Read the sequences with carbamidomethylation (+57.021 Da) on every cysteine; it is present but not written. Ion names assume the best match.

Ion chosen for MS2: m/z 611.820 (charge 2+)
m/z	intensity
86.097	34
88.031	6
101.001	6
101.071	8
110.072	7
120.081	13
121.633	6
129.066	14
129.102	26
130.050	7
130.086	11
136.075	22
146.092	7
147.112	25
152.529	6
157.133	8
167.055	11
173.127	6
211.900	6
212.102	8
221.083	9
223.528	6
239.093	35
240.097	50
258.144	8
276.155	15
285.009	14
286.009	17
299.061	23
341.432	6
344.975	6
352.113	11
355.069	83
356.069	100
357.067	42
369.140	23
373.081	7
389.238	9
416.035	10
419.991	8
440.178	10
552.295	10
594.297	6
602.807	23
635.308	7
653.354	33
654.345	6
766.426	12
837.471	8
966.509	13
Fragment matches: 147.112 is y(1) +K; 276.155 is y(2) +E; 389.238 is y(3) +L; 552.295 is y(4) +Y; 653.354 is y(5) +T; 766.426 is y(6) +I; 837.471 is y(7) +A; 966.509 is y(8) +E; 129.102 is y(1)-H2O; 130.086 is y(1)-NH3; 258.144 is y(2)-H2O; 240.097 is b(2)-NH3; 369.140 is b(3)-NH3; 440.178 is b(4)-NH3; 101.071 is a(1); 602.807 is precursor-H2O++; 86.097 is immonium L/I; 136.075 is immonium Y
Top candidate: QQEAITYLEK [0.99]
Mods: none | Calculated monoisotopic mass: 1221.6241 Da | Share of listed intensity explained: 40% | Cleavages seen: 8 of 9 | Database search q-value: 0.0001 | Protein match: Proteasome subunit alpha type (ASPBRDRAFT_51778, A0A1L9UWU6) | Location: 169-178 | Protein's organism: Aspergillus brasiliensis

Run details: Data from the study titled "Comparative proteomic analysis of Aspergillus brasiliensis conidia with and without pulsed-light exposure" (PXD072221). Species of origin: Aspergillus brasiliensis CBS 101740. Experimental condition: strain: CBS 101740; material: conidia; treatment: pulsed light; dose: 1.24 J/cm2. The proteins underwent trypsin digestion. The instrument used was Q Exactive HF.